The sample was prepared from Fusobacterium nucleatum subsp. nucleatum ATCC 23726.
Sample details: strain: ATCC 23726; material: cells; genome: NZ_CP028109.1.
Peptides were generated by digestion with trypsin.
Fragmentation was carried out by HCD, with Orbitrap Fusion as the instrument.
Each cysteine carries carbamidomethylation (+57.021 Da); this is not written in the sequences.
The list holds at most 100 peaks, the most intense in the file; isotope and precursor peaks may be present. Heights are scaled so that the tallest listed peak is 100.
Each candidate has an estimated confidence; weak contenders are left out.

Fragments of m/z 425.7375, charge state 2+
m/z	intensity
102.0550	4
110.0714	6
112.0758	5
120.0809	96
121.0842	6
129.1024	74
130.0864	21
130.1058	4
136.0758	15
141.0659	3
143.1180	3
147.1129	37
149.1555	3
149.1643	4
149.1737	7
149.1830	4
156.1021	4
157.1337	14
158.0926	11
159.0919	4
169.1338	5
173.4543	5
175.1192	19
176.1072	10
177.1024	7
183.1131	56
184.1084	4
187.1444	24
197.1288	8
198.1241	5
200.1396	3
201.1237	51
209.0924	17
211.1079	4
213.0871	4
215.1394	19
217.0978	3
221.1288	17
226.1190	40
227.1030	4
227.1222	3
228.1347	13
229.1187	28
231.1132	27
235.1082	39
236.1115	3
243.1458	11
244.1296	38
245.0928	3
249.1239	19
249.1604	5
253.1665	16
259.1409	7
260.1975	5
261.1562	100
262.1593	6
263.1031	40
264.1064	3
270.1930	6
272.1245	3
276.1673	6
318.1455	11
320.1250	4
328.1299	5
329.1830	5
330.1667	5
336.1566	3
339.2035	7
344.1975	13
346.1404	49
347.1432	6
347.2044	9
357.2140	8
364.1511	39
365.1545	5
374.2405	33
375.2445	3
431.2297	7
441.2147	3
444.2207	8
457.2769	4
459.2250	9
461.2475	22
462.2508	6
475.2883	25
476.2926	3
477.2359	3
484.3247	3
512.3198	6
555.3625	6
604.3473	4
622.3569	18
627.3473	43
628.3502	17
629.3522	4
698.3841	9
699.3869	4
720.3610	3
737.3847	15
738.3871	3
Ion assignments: [(120.0809, "imm(F)"), (121.0842, "imm(F) isotope"), (129.1024, "y_1-H2O"), (130.0864, "y_1-NH3"), (130.1058, "y_1-H2O isotope"), (147.1129, "y_1"), (201.1237, "a_2"), (211.1079, "b_2-H2O"), (229.1187, "b_2"), (243.1458, "y_2-H2O"), (244.1296, "y_2-NH3"), (261.1562, "y_2"), (262.1593, "y_2 isotope"), (329.1830, "internal TLN"), (346.1404, "internal DFT-H2O"), (347.1432, "internal DFT-H2O isotope"), (357.2140, "y_3-NH3"), (364.1511, "internal DFT"), (365.1545, "internal DFT isotope"), (374.2405, "y_3"), (375.2445, "y_3 isotope"), (457.2769, "y_4-H2O"), (459.2250, "b_4-H2O"), (475.2883, "y_4"), (476.2926, "y_4 isotope"), (477.2359, "b_4"), (604.3473, "y_5-H2O"), (622.3569, "y_5"), (720.3610, "y_6-NH3"), (737.3847, "y_6"), (738.3871, "y_6 isotope")]
Best match: LDFTLNK 99%
Modifications: none
Calculated monoisotopic mass: 849.4596 Da
Intensity explained: 49%
From protein: ATPase AAA-type core domain-containing protein (HMPREF0397_0949, D5RCL4)
Position in protein: 146-152
Stretches of unproven order: none